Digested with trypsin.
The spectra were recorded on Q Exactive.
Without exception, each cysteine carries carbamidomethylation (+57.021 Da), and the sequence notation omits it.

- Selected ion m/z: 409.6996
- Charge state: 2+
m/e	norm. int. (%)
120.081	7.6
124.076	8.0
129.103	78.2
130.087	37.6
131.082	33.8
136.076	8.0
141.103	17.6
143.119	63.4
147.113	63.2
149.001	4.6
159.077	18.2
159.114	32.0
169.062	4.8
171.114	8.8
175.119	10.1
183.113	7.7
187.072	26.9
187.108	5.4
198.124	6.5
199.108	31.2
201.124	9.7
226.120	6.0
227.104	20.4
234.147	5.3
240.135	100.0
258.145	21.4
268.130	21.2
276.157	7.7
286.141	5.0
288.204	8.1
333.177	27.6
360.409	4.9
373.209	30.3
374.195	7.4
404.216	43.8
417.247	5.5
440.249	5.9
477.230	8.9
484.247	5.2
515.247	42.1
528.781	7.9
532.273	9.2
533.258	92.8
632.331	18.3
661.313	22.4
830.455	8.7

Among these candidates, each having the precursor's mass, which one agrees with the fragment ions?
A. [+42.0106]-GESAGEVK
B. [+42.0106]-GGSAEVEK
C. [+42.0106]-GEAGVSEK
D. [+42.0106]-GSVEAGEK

D, peptide [+42.0106]-GSVEAGEK. The b and y ion matches total 1 for A, 2 for B, 2 for C and 8 for D.

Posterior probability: 0.99
Fragment assignments:
- 533.26: y5
- 129.10: y1-H2O
- 147.11: y1
- 404.22: y4
- 515.25: y5-H2O
- 130.09: y1-NH3
- 159.11: int(SV-CO)
- 333.18: y3
- 187.07: b2
- 258.15: a3
- 268.13: b3-H2O
- 632.33: y6
- 159.08: a2
- 276.16: y2
- 187.11: int(SV)
- 286.14: b3
- 169.06: b2-H2O